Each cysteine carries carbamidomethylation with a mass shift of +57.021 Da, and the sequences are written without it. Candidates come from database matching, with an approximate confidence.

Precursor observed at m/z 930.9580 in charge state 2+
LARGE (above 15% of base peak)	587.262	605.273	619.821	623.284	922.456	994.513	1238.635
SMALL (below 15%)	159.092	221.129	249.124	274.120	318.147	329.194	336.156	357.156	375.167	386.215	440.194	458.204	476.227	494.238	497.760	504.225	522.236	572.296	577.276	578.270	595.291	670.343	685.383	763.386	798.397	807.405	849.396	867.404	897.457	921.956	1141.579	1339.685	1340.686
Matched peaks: y3 (329.19) | y4 (386.22) | y5 (572.30) | y6 (685.38) | y8 (897.46) | y9 (994.51) | y9²⁺ (497.76) | y10 (1141.58) | y11 (1238.64) | y11²⁺ (619.82) | y12 (1339.69) | y12²⁺ (670.34) | y13²⁺ (763.39) | b2 (249.12) | b3 (336.16) | b4 (522.24) | b5 (623.28) | b7 (867.40) | b3-H2O (318.15) | b4-H2O (504.23) | b5-H2O (605.27) | b7-H2O (849.40) | a2 (221.13) | a4 (494.24) | a5 (595.29) | prec-H2O²⁺ (921.96) | internal SW (274.12) | internal SWT-H2O (357.16) | internal SWT (375.17) | Imm-W (159.09) | prec-H2O²⁺ iso1 (922.46) | y12 iso1 (1340.69)
Assignment: TFSWTPFPPDLWGPGR (prob. 99%)
Modifications: none | Formula: C91H121N21O22 | Monoisotopic mass: 1859.8995 Da | Mass error: +1.0 ppm | From protein: Fanconi anemia core complex-associated protein 20 (FAAP20, Q6NZ36) | Location: 84-99 | Neutral mass: 1859.901 Da

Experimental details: Taxon: Homo sapiens. Digest: trypsin. Fragmented by HCD.